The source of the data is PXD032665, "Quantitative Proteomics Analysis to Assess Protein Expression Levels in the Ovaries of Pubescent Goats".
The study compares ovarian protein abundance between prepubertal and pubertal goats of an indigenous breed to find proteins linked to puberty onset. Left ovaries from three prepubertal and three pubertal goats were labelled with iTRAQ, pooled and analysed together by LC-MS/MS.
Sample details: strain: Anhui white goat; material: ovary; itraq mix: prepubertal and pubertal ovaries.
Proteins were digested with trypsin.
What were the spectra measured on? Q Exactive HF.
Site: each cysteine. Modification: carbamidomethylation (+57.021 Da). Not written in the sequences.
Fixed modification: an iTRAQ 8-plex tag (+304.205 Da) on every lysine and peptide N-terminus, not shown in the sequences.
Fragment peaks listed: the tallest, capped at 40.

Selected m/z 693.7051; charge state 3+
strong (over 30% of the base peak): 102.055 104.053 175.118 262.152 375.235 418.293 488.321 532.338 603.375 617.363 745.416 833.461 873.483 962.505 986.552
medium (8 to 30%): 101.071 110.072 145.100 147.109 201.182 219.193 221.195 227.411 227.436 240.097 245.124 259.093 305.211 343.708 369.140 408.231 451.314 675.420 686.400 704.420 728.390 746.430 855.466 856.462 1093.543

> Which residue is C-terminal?
Arginine, written R.

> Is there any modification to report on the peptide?
Modifications to report: none.

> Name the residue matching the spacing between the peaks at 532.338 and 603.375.
Peak-to-peak difference 71.037; matches alanine (A), residue mass 71.037.

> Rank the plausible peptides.
- LNATEEMLQQELLSR - very high

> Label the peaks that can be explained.
y1 at 175.118; y2 at 262.152; y3 at 375.235; y4 at 488.321; y5 at 617.363; y6 at 745.416; y7 at 873.483; y8 at 986.552; b1 at 418.293; b2 at 532.338; b3 at 603.375; b4 at 704.420; b5 at 833.461; b6 at 962.505; b7 at 1093.543; y2-17 at 245.124; y6-17 at 728.390; y7-18 at 855.466; y7-17 at 856.462; EE internal at 259.093; immonium Q at 101.071; immonium E at 102.055; immonium M at 104.053; cleaved tag at 305.211

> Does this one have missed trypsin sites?
None were missed.

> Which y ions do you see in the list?
y1, y2, y3, y4, y5, y6, y7 and y8.

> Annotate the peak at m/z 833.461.
m/z: 833.461 | Ion: b5 | Description: the first 5 residues (LNATE), charge 1+